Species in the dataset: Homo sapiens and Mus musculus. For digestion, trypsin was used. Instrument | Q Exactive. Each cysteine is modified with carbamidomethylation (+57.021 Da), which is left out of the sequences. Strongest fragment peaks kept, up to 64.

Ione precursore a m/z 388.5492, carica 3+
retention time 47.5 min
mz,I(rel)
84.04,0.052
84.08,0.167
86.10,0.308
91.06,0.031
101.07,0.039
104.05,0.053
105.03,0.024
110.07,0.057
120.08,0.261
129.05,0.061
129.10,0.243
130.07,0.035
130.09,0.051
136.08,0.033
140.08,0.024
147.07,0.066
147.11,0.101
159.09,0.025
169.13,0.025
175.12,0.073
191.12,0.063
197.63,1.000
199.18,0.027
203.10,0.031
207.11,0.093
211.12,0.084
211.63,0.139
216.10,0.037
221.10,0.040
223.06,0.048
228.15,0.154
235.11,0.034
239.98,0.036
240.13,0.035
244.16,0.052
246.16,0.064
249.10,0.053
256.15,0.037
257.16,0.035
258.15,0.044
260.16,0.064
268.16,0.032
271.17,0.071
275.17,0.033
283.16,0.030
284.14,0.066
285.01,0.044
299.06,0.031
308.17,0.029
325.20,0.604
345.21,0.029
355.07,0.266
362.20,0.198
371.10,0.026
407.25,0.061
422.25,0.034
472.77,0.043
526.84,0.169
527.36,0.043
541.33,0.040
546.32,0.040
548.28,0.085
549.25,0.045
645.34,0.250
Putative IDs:
1. ARPPPPWSQK, probability 0.99
Elemental formula: C54H82N16O13 | Theoretical neutral mass: 1162.6247 Da | Bonds covered: 8 of 9 | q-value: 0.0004 | Source protein: Protein SCO1 homolog, mitochondrial (SCO1, O75880) | Neutral mass: 1162.626 Da | Specificity: one end was not made by the enzyme | Residues whose order the peaks leave open: A1-R2
Fragment matches:
84.04  Q-NH3 immonium
84.08  K-NH3 immonium
101.07  Q immonium
129.10  y1-H2O
130.09  y1-NH3
147.11  y1
159.09  W immonium
211.12  b2-NH3
211.63  b4(2+)
228.15  b2
257.16  y2-H2O
258.15  y2-NH3
260.16  b5(2+)
275.17  y2
308.17  b3-NH3
325.20  b3
362.20  y3
422.25  b4
548.28  y4
645.34  y5